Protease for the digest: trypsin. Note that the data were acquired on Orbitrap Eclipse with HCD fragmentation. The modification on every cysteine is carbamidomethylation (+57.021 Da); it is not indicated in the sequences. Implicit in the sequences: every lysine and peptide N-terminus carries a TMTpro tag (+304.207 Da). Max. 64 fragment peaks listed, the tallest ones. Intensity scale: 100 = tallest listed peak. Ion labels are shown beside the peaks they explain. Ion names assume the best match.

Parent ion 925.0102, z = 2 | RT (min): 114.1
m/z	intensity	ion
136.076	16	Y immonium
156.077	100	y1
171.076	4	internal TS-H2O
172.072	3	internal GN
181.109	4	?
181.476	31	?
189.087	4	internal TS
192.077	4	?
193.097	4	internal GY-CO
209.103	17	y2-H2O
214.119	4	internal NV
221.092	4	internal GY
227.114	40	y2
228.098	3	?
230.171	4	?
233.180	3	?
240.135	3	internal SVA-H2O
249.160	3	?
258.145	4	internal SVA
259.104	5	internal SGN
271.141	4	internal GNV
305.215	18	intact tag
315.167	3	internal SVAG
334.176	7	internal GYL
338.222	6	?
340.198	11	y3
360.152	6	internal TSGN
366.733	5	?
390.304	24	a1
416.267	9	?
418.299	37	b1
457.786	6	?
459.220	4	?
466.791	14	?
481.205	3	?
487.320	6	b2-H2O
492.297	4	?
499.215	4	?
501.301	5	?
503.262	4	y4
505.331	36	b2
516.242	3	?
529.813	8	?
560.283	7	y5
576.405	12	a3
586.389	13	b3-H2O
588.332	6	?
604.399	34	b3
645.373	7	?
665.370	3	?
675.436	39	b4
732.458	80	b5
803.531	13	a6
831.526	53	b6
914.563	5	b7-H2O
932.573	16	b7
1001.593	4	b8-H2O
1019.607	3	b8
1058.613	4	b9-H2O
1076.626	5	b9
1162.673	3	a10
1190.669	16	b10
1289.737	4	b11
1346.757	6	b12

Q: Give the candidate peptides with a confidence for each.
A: ISVAGVTSGNVGYLAH (0.99)

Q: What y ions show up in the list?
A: y1, y2, y3, y4 and y5.